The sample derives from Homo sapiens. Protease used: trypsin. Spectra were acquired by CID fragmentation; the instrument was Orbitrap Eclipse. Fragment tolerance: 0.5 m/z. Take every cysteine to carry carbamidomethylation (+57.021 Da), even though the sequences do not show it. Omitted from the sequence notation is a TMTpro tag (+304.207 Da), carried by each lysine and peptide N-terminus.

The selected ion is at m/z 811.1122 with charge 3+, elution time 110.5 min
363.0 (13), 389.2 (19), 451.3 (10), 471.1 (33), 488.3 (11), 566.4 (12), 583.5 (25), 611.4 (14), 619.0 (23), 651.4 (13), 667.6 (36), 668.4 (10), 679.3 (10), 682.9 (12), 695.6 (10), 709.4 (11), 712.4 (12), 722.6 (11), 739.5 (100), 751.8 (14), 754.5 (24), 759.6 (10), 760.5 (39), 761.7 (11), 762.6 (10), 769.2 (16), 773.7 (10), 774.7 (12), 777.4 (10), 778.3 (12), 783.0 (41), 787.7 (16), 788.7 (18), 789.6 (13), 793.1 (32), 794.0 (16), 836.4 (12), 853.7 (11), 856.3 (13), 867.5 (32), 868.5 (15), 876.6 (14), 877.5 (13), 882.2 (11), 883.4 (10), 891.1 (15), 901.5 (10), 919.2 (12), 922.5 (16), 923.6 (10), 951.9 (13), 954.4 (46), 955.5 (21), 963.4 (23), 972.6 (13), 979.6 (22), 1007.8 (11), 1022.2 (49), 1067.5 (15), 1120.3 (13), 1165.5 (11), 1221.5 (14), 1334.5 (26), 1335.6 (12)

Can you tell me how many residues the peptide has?
Length: 18 residues.

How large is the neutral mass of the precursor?
2430.315 Da, calculated as (m/z − 1.00728) × 3.

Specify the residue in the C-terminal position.
Arginine (R)

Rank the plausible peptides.
1) LLDLYGWAQLSDTYVTLR	0.99

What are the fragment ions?
y3 at 389.2 | y4 at 488.3 | y5 at 651.4 | b9++ at 682.9 | b10++ at 739.5 | b11++ at 783.0 | y7 at 867.5 | y7 M+1 at 868.5 | b13++ at 891.1 | b5 at 922.5 | b5 M+1 at 923.6 | y8 at 954.4 | y8 M+1 at 955.5 | b14-H2O++ at 963.4 | b14++ at 972.6 | b6 at 979.6 | y17++ at 1007.8 | b15++ at 1022.2 | y9 at 1067.5 | b17-H2O++ at 1120.3 | b7 at 1165.5

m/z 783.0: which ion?
Ion b11++ is the peak at m/z 783.0: the first 11 residues (LLDLYGWAQLS), charge 2+.

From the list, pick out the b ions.
b5, b6, b7, b9, b10, b11, b13, b14 and b15.

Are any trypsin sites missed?
None present.

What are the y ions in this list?
y3, y4, y5, y7, y8, y9 and y17.